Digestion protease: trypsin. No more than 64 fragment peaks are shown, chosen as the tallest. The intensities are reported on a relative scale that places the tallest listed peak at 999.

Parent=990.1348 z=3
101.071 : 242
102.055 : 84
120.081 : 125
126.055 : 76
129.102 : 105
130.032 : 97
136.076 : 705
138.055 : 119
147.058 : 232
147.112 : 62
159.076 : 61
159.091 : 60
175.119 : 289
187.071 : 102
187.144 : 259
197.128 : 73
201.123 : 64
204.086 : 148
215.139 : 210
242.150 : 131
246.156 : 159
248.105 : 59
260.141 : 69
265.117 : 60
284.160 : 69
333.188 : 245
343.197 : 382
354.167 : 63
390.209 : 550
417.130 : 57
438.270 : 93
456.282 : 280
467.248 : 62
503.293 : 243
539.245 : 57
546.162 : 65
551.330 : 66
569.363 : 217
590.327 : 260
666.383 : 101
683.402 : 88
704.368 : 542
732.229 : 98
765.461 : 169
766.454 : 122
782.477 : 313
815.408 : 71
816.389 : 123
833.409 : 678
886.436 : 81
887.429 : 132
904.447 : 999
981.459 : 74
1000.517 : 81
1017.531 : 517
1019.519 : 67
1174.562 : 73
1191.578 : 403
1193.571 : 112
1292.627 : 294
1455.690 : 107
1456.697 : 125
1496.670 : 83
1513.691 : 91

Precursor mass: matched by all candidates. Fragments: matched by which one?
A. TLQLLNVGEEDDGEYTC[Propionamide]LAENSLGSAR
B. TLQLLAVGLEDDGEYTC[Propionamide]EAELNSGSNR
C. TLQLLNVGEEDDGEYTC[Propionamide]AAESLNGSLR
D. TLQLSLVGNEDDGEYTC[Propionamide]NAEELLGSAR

Option A.

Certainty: probable
Assignments:
y1	175.12
y2	246.16
y3	333.19
y4	390.21
y5	503.29
y6	590.33
y7	704.37
y8	833.41
y9	904.45
y10	1017.53
y11	1191.58
y12	1292.63
y13	1455.69
b2	215.14
b3	343.20
b4	456.28
b5	569.36
b6	683.40
b7	782.48
b14	1513.69
y8-H2O	815.41
y8-NH3	816.39
y9-H2O	886.44
y9-NH3	887.43
b2-H2O	197.13
b4-H2O	438.27
b6-NH3	666.38
b14-NH3	1496.67
a2	187.14
int(SA)	159.08
int(GE)	187.07
int(SL)	201.12
int(LQ)	242.15
int(YT)	265.12
Imm-Q	101.07
Imm-E	102.06
Imm-Y	136.08
y13 iso1	1456.70